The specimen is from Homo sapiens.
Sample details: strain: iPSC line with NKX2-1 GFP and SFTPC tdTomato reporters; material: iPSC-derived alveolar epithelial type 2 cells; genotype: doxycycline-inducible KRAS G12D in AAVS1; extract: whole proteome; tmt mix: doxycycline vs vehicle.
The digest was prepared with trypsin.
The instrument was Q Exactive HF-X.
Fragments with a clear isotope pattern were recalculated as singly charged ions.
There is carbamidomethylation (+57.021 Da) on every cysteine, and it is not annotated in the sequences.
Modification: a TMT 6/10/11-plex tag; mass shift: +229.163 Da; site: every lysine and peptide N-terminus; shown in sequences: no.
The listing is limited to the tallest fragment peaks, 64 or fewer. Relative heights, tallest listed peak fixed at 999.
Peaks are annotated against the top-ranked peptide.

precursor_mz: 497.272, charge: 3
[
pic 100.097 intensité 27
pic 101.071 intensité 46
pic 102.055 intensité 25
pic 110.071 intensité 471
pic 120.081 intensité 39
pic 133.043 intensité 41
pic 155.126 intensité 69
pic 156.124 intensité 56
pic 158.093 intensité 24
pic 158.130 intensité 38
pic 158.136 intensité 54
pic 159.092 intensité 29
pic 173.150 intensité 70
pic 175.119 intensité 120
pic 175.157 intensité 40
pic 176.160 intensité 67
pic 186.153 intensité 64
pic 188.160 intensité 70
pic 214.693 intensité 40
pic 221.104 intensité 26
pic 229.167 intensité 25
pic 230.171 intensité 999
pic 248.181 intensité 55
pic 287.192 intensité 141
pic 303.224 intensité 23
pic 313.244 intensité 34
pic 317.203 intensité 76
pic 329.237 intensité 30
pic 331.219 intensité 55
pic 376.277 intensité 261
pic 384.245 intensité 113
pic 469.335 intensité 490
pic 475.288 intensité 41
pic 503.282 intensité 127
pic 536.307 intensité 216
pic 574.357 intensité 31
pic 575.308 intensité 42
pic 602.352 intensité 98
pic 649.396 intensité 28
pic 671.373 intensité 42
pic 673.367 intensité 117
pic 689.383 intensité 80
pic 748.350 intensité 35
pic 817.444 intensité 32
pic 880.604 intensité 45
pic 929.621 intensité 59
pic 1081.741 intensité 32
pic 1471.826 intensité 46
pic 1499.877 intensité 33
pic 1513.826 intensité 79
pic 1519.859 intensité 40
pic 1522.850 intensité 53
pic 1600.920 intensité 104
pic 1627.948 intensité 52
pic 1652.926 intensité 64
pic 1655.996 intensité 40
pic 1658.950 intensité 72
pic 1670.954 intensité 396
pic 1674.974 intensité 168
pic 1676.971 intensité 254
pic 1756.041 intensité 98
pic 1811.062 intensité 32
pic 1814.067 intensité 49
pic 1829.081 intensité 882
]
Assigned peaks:
  376.277 y1
  536.307 y2
  673.367 y3
  317.203 b1
  503.282 b2
  602.352 b3
  689.383 b4
  817.444 b5
  671.373 b4-H2O
  475.288 a2
  574.357 a3
  101.071 immonium Q
  110.071 immonium H
  133.043 immonium C(cam)
  159.092 immonium W
  230.171 tag ion
Top hit: SWVSQHCK
Match confidence: firm, 99%
Modifications: only the fixed ones | Chemical formula: C60[13C]8H106N16[15N]2O17S | Protein: Frizzled-2 (FZD2, Q14332) | Order taken from the database: none